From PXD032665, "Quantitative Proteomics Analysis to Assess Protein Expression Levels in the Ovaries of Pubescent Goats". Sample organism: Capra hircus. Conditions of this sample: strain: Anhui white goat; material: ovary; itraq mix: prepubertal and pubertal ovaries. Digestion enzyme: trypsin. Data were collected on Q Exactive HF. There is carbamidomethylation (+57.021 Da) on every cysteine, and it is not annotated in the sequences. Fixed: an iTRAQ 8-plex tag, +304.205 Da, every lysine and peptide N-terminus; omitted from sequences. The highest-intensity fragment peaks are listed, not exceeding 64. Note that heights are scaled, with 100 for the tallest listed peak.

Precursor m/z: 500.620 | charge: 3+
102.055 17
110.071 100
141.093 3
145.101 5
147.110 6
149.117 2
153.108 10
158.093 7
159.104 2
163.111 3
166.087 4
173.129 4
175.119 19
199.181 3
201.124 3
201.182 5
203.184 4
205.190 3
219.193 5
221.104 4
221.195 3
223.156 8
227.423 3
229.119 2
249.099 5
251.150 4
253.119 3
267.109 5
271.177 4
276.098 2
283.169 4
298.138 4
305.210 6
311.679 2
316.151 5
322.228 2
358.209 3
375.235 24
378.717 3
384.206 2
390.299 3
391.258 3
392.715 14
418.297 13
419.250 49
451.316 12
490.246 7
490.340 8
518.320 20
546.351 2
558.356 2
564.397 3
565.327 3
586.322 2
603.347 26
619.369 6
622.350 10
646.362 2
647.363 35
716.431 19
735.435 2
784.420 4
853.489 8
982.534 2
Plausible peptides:
* NVEHILDSLR: very strong
Mods: only the fixed ones
Chemical formula: C58[13C]7H110N19[15N]O20
Intensity explained: 74%
Residues the ladder does not order: L6-D7, S8-L9
Labelled peaks:
102.06  E immonium
110.07  H immonium
158.09  y1-NH3
173.13  int(SL-CO)
175.12  y1
201.12  int(SL)
223.16  int(HI-CO)
229.12  int(VE)
249.10  int(EH-H2O)
251.15  int(HI)
267.11  int(EH)
271.18  y2-NH3
298.14  int(LDS-H2O)
305.21  intact tag
316.15  int(LDS)
358.21  y3-NH3
375.24  y3
384.21  b4-NH3²⁺
391.26  a1
392.72  b4²⁺
419.25  b1
518.32  b2
586.32  y5-NH3
603.35  y5
619.37  a3
647.36  b3
716.43  y6
784.42  b4
853.49  y7
982.53  y8